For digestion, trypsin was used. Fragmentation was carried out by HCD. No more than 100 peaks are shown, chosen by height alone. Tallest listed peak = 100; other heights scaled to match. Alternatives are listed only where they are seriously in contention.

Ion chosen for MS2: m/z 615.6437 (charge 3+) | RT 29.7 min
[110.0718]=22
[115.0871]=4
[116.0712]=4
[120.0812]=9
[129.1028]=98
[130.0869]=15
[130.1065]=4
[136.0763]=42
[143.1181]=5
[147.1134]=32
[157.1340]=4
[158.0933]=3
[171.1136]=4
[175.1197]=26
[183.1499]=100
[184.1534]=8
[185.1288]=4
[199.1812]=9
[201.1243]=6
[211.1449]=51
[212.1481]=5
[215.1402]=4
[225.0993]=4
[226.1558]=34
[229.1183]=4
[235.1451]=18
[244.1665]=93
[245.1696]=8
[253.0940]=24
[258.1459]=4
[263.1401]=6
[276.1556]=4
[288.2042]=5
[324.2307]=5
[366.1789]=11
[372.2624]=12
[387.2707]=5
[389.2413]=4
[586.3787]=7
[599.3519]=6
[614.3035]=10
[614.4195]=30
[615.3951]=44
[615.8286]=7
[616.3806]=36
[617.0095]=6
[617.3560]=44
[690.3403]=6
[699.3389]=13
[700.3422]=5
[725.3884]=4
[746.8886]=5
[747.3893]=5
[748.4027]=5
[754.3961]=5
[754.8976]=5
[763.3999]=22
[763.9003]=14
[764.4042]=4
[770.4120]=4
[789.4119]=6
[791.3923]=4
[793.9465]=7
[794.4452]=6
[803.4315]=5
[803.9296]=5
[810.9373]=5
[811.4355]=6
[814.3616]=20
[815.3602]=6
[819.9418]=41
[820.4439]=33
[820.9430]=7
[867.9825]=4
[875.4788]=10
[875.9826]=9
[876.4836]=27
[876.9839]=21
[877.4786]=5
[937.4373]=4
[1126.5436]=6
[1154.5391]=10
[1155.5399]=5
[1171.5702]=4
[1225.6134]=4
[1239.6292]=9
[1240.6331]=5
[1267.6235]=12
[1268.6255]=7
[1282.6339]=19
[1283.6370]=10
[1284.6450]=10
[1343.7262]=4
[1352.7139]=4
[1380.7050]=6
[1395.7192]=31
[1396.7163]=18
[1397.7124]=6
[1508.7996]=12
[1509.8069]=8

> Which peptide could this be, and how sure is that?
DHLLAASTVTHPEYYK
P(correct): 0.99

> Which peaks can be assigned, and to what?
mz,ion
110.0718,immonium H
129.1028,y1-H2O
130.0869,y1-NH3
130.1065,y1-H2O iso1
136.0763,immonium Y
147.1134,y1
225.0993,a2
253.0940,b2
366.1789,b3
699.3389,y5
700.3422,y5 iso1
937.4373,y7

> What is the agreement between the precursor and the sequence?
Error -0.6 ppm vs. calculated m/z 615.6441.

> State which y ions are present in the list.
y1, y5 and y7.

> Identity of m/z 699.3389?
It is y5 at m/z 699.3389: the last 5 residues (PEYYK), charge 1+.